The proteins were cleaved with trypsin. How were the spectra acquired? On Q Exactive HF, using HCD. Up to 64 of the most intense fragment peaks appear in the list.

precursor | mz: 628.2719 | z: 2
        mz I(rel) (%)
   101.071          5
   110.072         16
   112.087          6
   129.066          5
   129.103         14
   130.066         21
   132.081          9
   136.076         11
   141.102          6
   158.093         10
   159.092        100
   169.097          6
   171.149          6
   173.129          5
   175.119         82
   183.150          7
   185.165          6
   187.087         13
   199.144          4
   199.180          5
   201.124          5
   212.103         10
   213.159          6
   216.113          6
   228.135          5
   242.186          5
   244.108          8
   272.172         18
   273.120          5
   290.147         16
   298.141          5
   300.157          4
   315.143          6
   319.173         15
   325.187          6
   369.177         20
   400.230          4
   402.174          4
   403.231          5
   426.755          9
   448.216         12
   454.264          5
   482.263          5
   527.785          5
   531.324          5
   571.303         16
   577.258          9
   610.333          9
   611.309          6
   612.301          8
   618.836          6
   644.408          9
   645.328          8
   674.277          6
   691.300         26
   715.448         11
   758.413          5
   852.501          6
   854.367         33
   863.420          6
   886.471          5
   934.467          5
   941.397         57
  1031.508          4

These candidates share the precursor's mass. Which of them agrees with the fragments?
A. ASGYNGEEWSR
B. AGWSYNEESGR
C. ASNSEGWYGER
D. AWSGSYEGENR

It is B, AGWSYNEESGR. Tally of matched b and y ions: 1 for A, 10 for B, 2 for C and 3 for D.

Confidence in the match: high
Assignments: imm W (159.09); y1 (175.12); y8 (941.40); y7 (854.37); y6 (691.30); y3 (319.17); y4 (448.22); imm Y (136.08); y1-NH3 (158.09); y5 (577.26); internal-GW (244.11); y6-NH3 (674.28); b3 (315.14); imm R-NH3 (112.09); internal-GW-CO (216.11); b2 (129.07); a2 (101.07); b4 (402.17)